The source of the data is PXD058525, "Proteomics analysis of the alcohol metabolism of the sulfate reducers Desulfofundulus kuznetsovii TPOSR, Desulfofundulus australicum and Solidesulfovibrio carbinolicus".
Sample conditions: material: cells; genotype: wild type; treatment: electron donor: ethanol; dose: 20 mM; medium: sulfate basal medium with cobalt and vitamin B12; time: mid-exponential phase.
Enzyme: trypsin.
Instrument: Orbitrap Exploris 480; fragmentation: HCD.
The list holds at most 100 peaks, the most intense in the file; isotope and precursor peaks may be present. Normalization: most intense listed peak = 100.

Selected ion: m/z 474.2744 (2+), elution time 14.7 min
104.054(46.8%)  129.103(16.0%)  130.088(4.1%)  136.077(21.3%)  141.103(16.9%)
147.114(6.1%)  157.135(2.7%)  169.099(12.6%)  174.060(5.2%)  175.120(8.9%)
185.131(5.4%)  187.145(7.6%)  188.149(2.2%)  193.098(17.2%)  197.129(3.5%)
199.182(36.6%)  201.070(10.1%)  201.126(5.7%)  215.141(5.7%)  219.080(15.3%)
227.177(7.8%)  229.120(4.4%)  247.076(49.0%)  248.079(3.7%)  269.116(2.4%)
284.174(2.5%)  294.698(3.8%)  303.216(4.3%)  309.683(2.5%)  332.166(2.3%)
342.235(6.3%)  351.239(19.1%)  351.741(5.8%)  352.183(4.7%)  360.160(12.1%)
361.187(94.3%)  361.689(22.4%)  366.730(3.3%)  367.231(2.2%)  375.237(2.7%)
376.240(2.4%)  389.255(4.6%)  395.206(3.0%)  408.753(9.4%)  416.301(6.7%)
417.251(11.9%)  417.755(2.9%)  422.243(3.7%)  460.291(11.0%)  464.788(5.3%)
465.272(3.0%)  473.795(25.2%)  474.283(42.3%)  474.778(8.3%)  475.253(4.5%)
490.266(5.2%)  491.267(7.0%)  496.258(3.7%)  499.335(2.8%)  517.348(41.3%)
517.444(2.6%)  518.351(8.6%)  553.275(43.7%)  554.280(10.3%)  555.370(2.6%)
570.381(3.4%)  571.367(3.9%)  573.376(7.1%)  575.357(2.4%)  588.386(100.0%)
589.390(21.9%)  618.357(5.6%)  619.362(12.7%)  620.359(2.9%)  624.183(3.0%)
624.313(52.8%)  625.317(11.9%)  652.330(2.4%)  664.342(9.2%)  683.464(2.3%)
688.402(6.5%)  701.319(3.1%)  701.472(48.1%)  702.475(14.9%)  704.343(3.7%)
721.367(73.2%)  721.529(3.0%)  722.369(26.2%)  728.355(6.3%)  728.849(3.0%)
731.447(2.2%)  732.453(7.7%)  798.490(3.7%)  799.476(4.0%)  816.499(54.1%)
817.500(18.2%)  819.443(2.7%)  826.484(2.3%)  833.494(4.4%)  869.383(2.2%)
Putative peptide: MDIATLRK
Confidence in the match: almost certain, 99%
Elemental formula: C40H74N12O12S
Share of listed intensity explained: 44%
Bonds covered: 7 of 7
Measured neutral mass: 946.534 Da
Peak annotations:
ion	m/z
immonium M	104.054
y1-H2O	129.103
y1-NH3	130.088
y1	147.114
internal IA-CO	157.135
internal IA	185.131
internal TL-CO	187.145
internal TL-CO M+1	188.149
internal TL-H2O	197.129
internal DI-CO	201.126
internal TL	215.141
a2	219.080
internal DI	229.120
b2	247.076
b2 M+1	248.079
y5^2	294.698
y2	303.216
a3	332.166
y6-H2O^2	342.235
y6^2	351.239
y6^2 M+1	351.741
b3	360.160
y7^2	408.753
y3	416.301
precursor-H2O^2	465.272
y4-H2O	499.335
y4	517.348
y4 M+1	518.351
y5-H2O	570.381
y5	588.386
y5 M+1	589.390
y6-H2O	683.464
y6	701.472
y6 M+1	702.475
y7-H2O	798.490
y7-NH3	799.476
y7	816.499
y7 M+1	817.500
Further peaks fit a co-eluting peptide: LIPAGTGYR/2 at m/z 474.27, with y1 175.120, b2 227.177, y3 395.206, y4 496.258, y5 553.275, y6 624.313, y7 721.367